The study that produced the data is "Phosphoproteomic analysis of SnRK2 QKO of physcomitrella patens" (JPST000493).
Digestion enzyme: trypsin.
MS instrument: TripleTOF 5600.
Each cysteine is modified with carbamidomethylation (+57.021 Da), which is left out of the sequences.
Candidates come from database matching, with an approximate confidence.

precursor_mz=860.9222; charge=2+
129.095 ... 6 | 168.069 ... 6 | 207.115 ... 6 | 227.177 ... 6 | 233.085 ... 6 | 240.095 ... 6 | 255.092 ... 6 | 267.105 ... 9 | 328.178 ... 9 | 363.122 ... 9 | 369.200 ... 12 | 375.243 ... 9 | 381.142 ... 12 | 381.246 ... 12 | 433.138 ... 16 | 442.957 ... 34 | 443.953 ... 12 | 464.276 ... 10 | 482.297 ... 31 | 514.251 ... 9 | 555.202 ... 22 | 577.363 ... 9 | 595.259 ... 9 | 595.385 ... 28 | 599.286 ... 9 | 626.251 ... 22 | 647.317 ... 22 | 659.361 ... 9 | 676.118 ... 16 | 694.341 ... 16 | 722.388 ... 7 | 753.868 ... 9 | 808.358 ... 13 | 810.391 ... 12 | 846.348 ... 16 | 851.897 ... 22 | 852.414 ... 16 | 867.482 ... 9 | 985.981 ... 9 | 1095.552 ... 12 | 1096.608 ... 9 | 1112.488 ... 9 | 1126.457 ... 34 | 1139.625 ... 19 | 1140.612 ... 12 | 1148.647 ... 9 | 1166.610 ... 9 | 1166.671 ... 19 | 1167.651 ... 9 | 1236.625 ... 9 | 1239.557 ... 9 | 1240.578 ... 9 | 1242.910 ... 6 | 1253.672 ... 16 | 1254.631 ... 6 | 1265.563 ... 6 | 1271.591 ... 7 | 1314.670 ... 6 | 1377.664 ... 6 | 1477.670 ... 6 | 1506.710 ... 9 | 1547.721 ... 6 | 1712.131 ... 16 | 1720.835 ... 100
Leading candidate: TLPGLIGGSADLASSNM(ox)T (99%)
Modified residues: oxidation on M17
Calculated mass: 1719.8349 Da
Precursor error: -2.9 ppm
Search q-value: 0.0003
Neutral mass: 1719.830 Da
Order taken from the database: T1-L2, P3-L5, G7-A10, D11-L12, M17-T18
Peak labels:
129.095 ... 6 "?" | 168.069 ... 6 "?" | 207.115 ... 6 "?" | 227.177 ... 6 "?" | 233.085 ... 6 "?" | 240.095 ... 6 "?" | 255.092 ... 6 "?" | 267.105 ... 9 "y(2)" | 328.178 ... 9 "?" | 363.122 ... 9 "?" | 369.200 ... 12 "?" | 375.243 ... 9 "?" | 381.142 ... 12 "y(3)" | 381.246 ... 12 "?" | 433.138 ... 16 "?" | 442.957 ... 34 "?" | 443.953 ... 12 "?" | 464.276 ... 10 "?" | 482.297 ... 31 "b(5)" | 514.251 ... 9 "?" | 555.202 ... 22 "y(5)" | 577.363 ... 9 "b(6)-H2O" | 595.259 ... 9 "?" | 595.385 ... 28 "b(6)" | 599.286 ... 9 "?" | 626.251 ... 22 "y(6)" | 647.317 ... 22 "?" | 659.361 ... 9 "?" | 676.118 ... 16 "?" | 694.341 ... 16 "?" | 722.388 ... 7 "?" | 753.868 ... 9 "?" | 808.358 ... 13 "?" | 810.391 ... 12 "?" | 846.348 ... 16 "?" | 851.897 ... 22 "?" | 852.414 ... 16 "p-NH3²⁺" | 867.482 ... 9 "b(10)" | 985.981 ... 9 "?" | 1095.552 ... 12 "?" | 1096.608 ... 9 "?" | 1112.488 ... 9 "?" | 1126.457 ... 34 "y(12)" | 1139.625 ... 19 "?" | 1140.612 ... 12 "?" | 1148.647 ... 9 "b(13)-H2O" | 1166.610 ... 9 "?" | 1166.671 ... 19 "?" | 1167.651 ... 9 "?" | 1236.625 ... 9 "?" | 1239.557 ... 9 "y(13)" | 1240.578 ... 9 "?" | 1242.910 ... 6 "?" | 1253.672 ... 16 "b(14)" | 1254.631 ... 6 "?" | 1265.563 ... 6 "?" | 1271.591 ... 7 "?" | 1314.670 ... 6 "?" | 1377.664 ... 6 "?" | 1477.670 ... 6 "?" | 1506.710 ... 9 "y(16)" | 1547.721 ... 6 "?" | 1712.131 ... 16 "?" | 1720.835 ... 100 "p"